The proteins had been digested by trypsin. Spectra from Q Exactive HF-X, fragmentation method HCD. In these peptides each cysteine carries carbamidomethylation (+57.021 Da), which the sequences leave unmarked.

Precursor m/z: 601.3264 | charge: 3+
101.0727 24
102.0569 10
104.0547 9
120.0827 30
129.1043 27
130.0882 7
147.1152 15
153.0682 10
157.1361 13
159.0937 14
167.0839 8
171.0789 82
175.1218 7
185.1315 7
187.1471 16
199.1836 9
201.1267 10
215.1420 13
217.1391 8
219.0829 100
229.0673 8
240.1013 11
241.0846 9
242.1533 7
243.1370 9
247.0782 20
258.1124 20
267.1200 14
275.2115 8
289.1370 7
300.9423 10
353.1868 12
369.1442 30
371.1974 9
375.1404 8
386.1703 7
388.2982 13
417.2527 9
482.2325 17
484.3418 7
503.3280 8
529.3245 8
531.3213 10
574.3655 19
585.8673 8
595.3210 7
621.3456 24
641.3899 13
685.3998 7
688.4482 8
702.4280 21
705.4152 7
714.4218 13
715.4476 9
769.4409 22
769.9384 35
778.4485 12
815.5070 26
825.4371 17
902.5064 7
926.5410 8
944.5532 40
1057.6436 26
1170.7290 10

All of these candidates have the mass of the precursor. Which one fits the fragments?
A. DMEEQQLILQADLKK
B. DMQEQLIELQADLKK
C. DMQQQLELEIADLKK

DMQEQLIELQADLKK, candidate B.

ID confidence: confident, 99%
Marked peaks:
147.12  y(1)
275.21  y(2)
388.30  y(3)
503.33  y(4)
574.37  y(5)
702.43  y(6)
815.51  y(7)
944.55  y(8)
1057.64  y(9)
529.32  y(9)^2
1170.73  y(10)
585.87  y(10)^2
714.42  y(12)^2
778.45  y(13)^2
247.08  b(2)
375.14  b(3)
129.10  y(1)-H2O
130.09  y(1)-NH3
685.40  y(6)-NH3
926.54  y(8)-H2O
641.39  y(11)-NH3^2
705.42  y(12)-H2O^2
769.44  y(13)-H2O^2
769.94  y(13)-NH3^2
229.07  b(2)-H2O
219.08  a(2)
595.32  precursor-H2O^3
215.14  internal IE-CO
240.10  internal QE-H2O
242.15  internal QL
243.14  internal IE
258.11  internal QE
353.19  internal EQL-H2O
371.20  internal EQL
386.17  internal QEQ
101.07  Q immonium
102.06  E immonium
104.05  M immonium